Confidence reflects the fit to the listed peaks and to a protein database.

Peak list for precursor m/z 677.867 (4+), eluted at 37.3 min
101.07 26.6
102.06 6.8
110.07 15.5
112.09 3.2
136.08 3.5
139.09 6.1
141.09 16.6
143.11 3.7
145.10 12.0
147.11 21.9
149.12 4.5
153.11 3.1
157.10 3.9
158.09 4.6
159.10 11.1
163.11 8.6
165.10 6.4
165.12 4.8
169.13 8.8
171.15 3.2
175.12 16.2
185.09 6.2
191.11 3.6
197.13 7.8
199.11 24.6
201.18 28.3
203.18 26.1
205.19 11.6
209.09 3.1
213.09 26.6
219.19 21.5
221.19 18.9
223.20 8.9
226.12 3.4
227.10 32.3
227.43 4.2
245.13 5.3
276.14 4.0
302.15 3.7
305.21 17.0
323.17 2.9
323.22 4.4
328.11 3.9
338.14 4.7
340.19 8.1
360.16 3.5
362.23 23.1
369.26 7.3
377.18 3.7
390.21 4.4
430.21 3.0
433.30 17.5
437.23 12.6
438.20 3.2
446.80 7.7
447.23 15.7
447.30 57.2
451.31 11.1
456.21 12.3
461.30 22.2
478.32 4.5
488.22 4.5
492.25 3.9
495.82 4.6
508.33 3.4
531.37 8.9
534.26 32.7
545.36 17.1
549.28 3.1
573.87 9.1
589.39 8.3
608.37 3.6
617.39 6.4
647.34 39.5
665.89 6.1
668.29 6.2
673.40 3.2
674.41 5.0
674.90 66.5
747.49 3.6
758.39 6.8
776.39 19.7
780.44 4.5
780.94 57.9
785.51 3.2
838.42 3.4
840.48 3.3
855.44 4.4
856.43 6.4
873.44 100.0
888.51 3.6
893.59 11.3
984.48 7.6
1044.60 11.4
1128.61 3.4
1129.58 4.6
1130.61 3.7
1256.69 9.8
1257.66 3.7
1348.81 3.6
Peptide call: (itraq8)-GVK(itraq8)PVGSDPDFQPELSGAGSR
Confidence: confident, 99%
Modified residues: an iTRAQ 8-plex tag on the N-terminus and an iTRAQ 8-plex tag on K3
Calculated mass: 2707.4391 Da
Matched intensity: 65%
Bonds covered: 16 of 20
Observed mass: 2707.439 Da
Cleavage: one end was not made by the enzyme
Peak assignments: 873.44: y9 | 674.90: b8(2+) | 780.94: b10(2+) | 447.30: b3(2+) | 647.34: y7 | 534.26: y6 | 227.10: int PE | 213.09: int DP | 101.07: Q immonium | 199.11: int PE-CO | 362.23: b1 | 461.30: b2 | 776.39: y8 | 433.30: a2 | 545.36: b5(2+) | 175.12: y1 | 447.23: y5 | 437.23: y9(2+) | 456.21: int PVGSD | 893.59: b3 | 573.87: b6(2+) | 169.13: int PV-CO | 340.19: int PEL | 197.13: int PV | 984.48: y10-NH3 | 102.06: E immonium | 758.39: y8-H2O | 617.39: b7(2+) | 856.43: y9-NH3 | 185.09: int DP-CO | 665.89: b8-H2O(2+) | 245.13: y2-NH3 | 158.09: y1-NH3 | 495.82: b4(2+) | 390.21: y4 | 855.44: y9-H2O | 276.14: int FQ | 328.11: int DPD | 157.10: int VG | 492.25: y10-H2O(2+) | 302.15: y3-NH3 | 1348.81: b8 | 608.37: b7-H2O(2+) | 112.09: R-NH3 immonium | 209.09: int PE-H2O | 430.21: y5-NH3

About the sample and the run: Species of origin: Capra hircus. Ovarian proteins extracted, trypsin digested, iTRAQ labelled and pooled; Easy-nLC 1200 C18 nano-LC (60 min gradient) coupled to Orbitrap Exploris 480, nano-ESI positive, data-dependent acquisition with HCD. Experimental condition: strain: Anhui white goat; material: ovary; itraq mix: prepubertal and pubertal ovaries. Proteins were cut into peptides with trypsin.